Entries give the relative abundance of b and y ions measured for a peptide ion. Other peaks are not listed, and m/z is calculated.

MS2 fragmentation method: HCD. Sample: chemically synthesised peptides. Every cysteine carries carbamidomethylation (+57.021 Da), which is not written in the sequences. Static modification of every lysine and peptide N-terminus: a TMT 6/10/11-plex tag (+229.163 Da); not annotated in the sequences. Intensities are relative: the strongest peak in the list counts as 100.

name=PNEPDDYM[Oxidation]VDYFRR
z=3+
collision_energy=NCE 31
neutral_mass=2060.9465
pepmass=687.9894
M/Z | I % | annotation
175.119 | 35 | y1
321.180 | 100 | y4++
331.220 | 3 | y2
378.693 | 4 | y5++
428.227 | 4 | y6++
441.266 | 7 | b2
478.288 | 1 | y3
570.308 | 39 | b3
583.277 | 40 | y8++
640.790 | 22 | y9++
641.352 | 6 | y4
746.830 | 12 | y11++
756.379 | 6 | y5
782.388 | 36 | b5
855.447 | 6 | y6
897.415 | 85 | b6
944.425 | 14 | b13++
1060.479 | 17 | b7
1165.546 | 1 | y8
1207.514 | 4 | b8
1421.609 | 10 | b10

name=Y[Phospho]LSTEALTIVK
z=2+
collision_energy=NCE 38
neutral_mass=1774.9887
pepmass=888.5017
M/Z | I % | annotation
376.276 | 100 | y1
473.200 | 61 | b1
475.344 | 63 | y2
586.284 | 25 | b2
588.428 | 29 | y3
673.316 | 12 | b3
689.476 | 35 | y4
774.364 | 8 | b4
802.560 | 18 | y5
873.597 | 22 | y6
903.406 | 34 | b5
974.443 | 38 | b6
1002.640 | 9 | y7
1087.527 | 23 | b7
1103.687 | 7 | y8
1188.575 | 4 | b8
1190.719 | 13 | y9
1301.659 | 3 | b9
1303.803 | 9 | y10
1400.728 | 7 | b10

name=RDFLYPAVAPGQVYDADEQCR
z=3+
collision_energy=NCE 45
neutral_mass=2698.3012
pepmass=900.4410
M/Z | I % | annotation
175.119 | 47 | y1
193.639 | 4 | b1++
251.153 | 55 | b2++
324.687 | 27 | b3++
335.150 | 14 | y2
381.229 | 26 | b4++
386.271 | 22 | b1
462.761 | 68 | b5++
463.208 | 32 | y3
501.298 | 24 | b2
511.287 | 82 | b6++
546.806 | 62 | b7++
592.251 | 100 | y4
596.340 | 9 | b8++
631.858 | 3 | b9++
648.367 | 22 | b3
707.278 | 15 | y5
761.451 | 41 | b4
778.315 | 85 | y6
893.342 | 25 | y7
924.514 | 55 | b5
1021.567 | 10 | b6
1056.405 | 38 | y8
1092.604 | 43 | b7
1155.474 | 13 | y9
1191.672 | 11 | b8
1262.709 | 5 | b9
1340.554 | 10 | y11
1437.606 | 11 | y12
1508.643 | 2 | y13

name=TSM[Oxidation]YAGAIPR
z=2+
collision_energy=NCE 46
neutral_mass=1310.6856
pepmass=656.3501
M/Z | I % | annotation
175.119 | 73 | y1
272.172 | 100 | y2
331.218 | 48 | b1
374.211 | 4 | y7++
385.256 | 13 | y3
418.250 | 44 | b2
456.293 | 11 | y4
513.314 | 15 | y5
565.285 | 20 | b3
584.352 | 20 | y6
728.349 | 11 | b4
747.415 | 28 | y7
799.386 | 4 | b5
856.407 | 11 | b6
927.444 | 4 | b7

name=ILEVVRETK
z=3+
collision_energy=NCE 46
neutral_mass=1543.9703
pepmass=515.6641
M/Z | I % | annotation
343.254 | 41 | b1
376.276 | 24 | y1
381.737 | 2 | y4++
431.271 | 2 | y5++
456.338 | 38 | b2
470.313 | 5 | b6++
477.323 | 28 | y2
480.806 | 9 | y6++
534.834 | 2 | b7++
545.327 | 3 | y7++
585.381 | 100 | b3
601.869 | 9 | y8++
606.366 | 25 | y3
684.449 | 32 | b4
762.467 | 1 | y4
783.518 | 9 | b5
861.536 | 1 | y5
960.604 | 1 | y6
1089.646 | 1 | y7
1202.731 | 2 | y8

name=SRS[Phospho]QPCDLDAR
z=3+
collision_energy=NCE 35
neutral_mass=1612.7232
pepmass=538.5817
M/Z | I % | annotation
175.119 | 11 | y1
237.155 | 5 | b2++
246.156 | 100 | y2
320.654 | 8 | b3++
361.183 | 1 | y3
384.684 | 1 | b4++
423.692 | 4 | y7++
473.303 | 2 | b2
474.267 | 7 | y4
513.225 | 3 | b6++
570.739 | 13 | b7++
589.294 | 4 | y5
627.281 | 5 | b8++
684.794 | 29 | b9++
749.325 | 3 | y6
846.377 | 12 | y7
974.436 | 2 | y8

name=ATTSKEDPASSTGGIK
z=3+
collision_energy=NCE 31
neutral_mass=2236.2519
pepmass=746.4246
M/Z | I % | annotation
301.207 | 1 | b1
376.276 | 4 | y1
538.821 | 3 | b6++
596.335 | 100 | b7++
603.403 | 3 | y4
680.380 | 4 | b9++
704.450 | 2 | y5
723.896 | 5 | b10++
767.412 | 2 | b11++
791.482 | 2 | y6
817.935 | 2 | b12++
874.957 | 2 | b14++
878.514 | 3 | y7
918.509 | 1 | y14++
931.499 | 2 | b15++
969.033 | 2 | y15++
1046.604 | 44 | y9
1161.631 | 1 | y10
1191.662 | 2 | b7

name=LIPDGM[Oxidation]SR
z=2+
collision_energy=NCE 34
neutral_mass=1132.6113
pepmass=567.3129
M/Z | I % | annotation
175.119 | 24 | y1
262.151 | 15 | y2
339.647 | 1 | y6++
343.254 | 83 | b1
456.338 | 100 | b2
466.208 | 58 | y4
668.418 | 79 | b4
678.288 | 26 | y6
725.440 | 12 | b5
791.372 | 9 | y7
872.475 | 3 | b6
959.507 | 2 | b7

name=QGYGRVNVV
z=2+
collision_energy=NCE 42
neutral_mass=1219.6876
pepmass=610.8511
M/Z | I % | annotation
118.086 | 10 | y1
217.155 | 21 | y2
331.198 | 3 | y3
358.229 | 87 | b1
396.222 | 87 | b5++
415.250 | 63 | b2
445.756 | 10 | b6++
502.777 | 68 | b7++
552.312 | 18 | b8++
578.314 | 100 | b3
586.367 | 6 | y5
635.335 | 48 | b4
643.389 | 16 | y6
791.436 | 3 | b5
806.452 | 11 | y7
863.473 | 74 | y8
890.505 | 3 | b6
1004.547 | 6 | b7

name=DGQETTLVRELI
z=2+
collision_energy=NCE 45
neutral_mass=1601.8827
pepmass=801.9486
M/Z | I % | annotation
132.102 | 10 | y1
245.186 | 9 | y2
345.197 | 100 | b1
374.229 | 12 | y3
402.219 | 30 | b2
530.277 | 64 | b3
601.343 | 6 | y10++
615.338 | 18 | b9++
629.398 | 16 | y5
659.320 | 73 | b4
679.859 | 4 | b10++
736.401 | 4 | b11++
742.482 | 9 | y6
760.367 | 50 | b5
861.415 | 77 | b6
944.578 | 18 | y8
974.499 | 35 | b7
1073.568 | 17 | b8
1258.700 | 37 | y11

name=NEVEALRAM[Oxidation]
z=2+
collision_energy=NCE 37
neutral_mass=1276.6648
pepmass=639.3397
M/Z | I % | annotation
166.053 | 15 | y1
237.090 | 16 | y2
344.213 | 29 | b1
393.191 | 2 | y3
473.256 | 61 | b2
506.276 | 3 | y4
521.298 | 100 | b7++
556.817 | 19 | b8++
572.324 | 54 | b3
577.313 | 11 | y5
701.367 | 80 | b4
706.355 | 4 | y6
772.404 | 84 | b5
805.424 | 5 | y7
885.488 | 41 | b6
934.466 | 3 | y8

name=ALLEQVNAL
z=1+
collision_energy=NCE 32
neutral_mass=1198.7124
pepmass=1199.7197
M/Z | I % | annotation
301.207 | 33 | b1
414.291 | 59 | b2
527.375 | 53 | b3
656.418 | 76 | b4
784.477 | 100 | b5
883.545 | 44 | b6
997.588 | 34 | b7
1068.625 | 18 | b8

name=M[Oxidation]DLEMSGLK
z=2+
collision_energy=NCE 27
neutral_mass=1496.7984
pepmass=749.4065
M/Z | I % | annotation
376.276 | 100 | y1
377.206 | 32 | b1
489.360 | 13 | y2
492.233 | 76 | b2
546.381 | 40 | y3
605.317 | 37 | b3
633.413 | 43 | y4
734.359 | 41 | b4
764.454 | 61 | y5
865.400 | 12 | b5
893.496 | 33 | y6
952.432 | 7 | b6
1006.580 | 67 | y7
1009.453 | 5 | b7
1121.607 | 27 | y8

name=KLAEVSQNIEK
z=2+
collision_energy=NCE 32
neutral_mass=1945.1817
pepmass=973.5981
M/Z | I % | annotation
376.276 | 100 | y1
505.318 | 54 | y2
587.428 | 74 | b1
607.879 | 6 | b7++
618.402 | 16 | y3
664.901 | 28 | b8++
700.512 | 34 | b2
721.443 | 13 | b9++
732.445 | 21 | y4
771.549 | 23 | b3
785.964 | 16 | b10++
860.504 | 12 | y5
900.592 | 51 | b4
947.536 | 45 | y6
999.660 | 38 | b5
1046.604 | 28 | y7
1086.692 | 12 | b6
1175.647 | 15 | y8
1214.751 | 10 | b7
1246.684 | 29 | y9
1328.794 | 20 | b8
1359.768 | 30 | y10
1441.878 | 15 | b9
1570.921 | 21 | b10